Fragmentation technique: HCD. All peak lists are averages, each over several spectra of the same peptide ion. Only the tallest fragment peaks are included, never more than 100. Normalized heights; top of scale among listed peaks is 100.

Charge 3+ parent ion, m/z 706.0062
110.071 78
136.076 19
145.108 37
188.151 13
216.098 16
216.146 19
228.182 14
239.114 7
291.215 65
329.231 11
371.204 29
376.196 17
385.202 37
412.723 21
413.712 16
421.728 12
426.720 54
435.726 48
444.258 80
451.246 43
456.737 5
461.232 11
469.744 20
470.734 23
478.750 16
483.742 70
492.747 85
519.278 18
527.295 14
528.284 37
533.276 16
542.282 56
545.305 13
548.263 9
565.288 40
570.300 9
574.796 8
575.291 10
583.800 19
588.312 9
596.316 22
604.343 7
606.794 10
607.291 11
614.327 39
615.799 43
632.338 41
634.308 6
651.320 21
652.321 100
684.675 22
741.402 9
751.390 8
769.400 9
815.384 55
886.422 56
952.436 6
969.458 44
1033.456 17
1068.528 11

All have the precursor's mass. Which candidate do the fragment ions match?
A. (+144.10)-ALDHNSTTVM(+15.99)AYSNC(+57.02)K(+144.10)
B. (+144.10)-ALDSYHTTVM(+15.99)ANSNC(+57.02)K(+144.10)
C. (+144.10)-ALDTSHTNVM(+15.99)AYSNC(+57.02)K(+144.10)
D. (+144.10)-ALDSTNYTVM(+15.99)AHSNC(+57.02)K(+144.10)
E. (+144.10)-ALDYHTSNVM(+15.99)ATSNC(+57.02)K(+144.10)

Which one? C, (+144.10)-ALDTSHTNVM(+15.99)AYSNC(+57.02)K(+144.10).

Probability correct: 99%
Marked peaks: 652.321 is y4 | 492.747 is b8++ | 444.258 is b3 | 110.071 is imm H | 483.742 is b8-H2O++ | 291.215 is y1 | 542.282 is b9++ | 886.422 is y6 | 815.384 is y5 | 426.720 is b7-H2O++ | 435.726 is b7++ | 969.458 is y7-CH4SO | 451.246 is y2 | 615.799 is b10++ | 632.338 is b5 | 565.288 is y3 | 614.327 is b5-H2O | 385.202 is b6++ | 145.108 is tag ion | 684.675 is prec-CH4SO+++ | 651.320 is b11++ | 216.146 is b1 | 136.076 is imm Y | 376.196 is b6-H2O++ | 1033.456 is y7 | 216.098 is int. TN | 533.276 is b9-H2O++ | 527.295 is b4-H2O | 545.305 is b4 | 188.151 is a1 | 329.231 is b2 | 607.291 is b10-NH3++ | 1068.528 is y8-CH4SO | 606.794 is b10-H2O++ | 741.402 is a6 | 769.400 is b6 | 548.263 is y3-NH3 | 751.390 is b6-H2O | 604.343 is a5 | 239.114 is int. HT | 634.308 is y4-H2O